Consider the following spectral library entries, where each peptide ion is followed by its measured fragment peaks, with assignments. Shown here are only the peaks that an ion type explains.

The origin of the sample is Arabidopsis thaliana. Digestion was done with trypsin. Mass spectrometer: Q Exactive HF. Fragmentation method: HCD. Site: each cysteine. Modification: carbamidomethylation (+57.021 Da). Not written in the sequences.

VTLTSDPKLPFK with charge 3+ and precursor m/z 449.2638
147.113=68 y1
173.129=64 a2
183.113=31 b2-H2O
201.123=48 b2
286.104=21 int(TSD-H2O)
294.182=16 y2
304.114=15 int(TSD)
339.239=20 int(PKL)
365.237=93 y6²⁺
391.234=89 y3
466.271=17 y8²⁺
504.319=44 y4
516.790=41 y9²⁺
573.332=26 y10²⁺
632.415=18 y5
729.467=100 y6
931.523=31 y8
1032.570=38 y9
ID confidence: confident